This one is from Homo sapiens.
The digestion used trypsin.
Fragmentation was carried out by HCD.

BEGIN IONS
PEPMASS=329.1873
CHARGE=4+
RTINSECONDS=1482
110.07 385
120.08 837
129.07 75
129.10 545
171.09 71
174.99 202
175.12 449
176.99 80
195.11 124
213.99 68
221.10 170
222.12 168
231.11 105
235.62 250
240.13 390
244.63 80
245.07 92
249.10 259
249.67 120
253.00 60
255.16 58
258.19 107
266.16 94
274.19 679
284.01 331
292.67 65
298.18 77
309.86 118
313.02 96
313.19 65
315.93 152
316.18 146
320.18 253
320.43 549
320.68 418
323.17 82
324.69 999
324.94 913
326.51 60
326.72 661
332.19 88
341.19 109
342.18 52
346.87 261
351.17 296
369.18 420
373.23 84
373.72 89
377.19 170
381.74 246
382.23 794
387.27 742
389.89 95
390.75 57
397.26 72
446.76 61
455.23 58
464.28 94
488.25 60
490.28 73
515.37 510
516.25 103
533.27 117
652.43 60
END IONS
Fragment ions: 175.12 y1; 274.19 y2; 387.27 y3; 515.37 y4; 258.19 y4++; 652.43 y5; 326.72 y5++; 390.75 y6++; 464.28 y7++; 309.86 y7+++; 249.67 y4-NH3++; 382.23 y6-NH3++; 240.13 b2-H2O; 369.18 b3-H2O; 516.25 b4-H2O; 455.23 b7-H2O++; 324.69 parent-H2O++++; 266.16 int. HK; 533.27 int. KEFQ; 110.07 immonium H; 120.08 immonium F; 324.94 parent-H2O++++ 13C
Plausible peptides:
- EKEFQHKLVR [0.99]
Modifications: none
Chemical formula: C59H96N18O16
Monoisotopic mass: 1312.7252 Da
Backbone bonds with an ion: 7 of 9
Protein match: Leucine-rich repeat-containing protein 39 (LRRC39, Q96DD0)
Location: 32-41
Organism: Homo sapiens
Observed mass: 1312.720 Da
Residues whose order the peaks leave open: E1-E3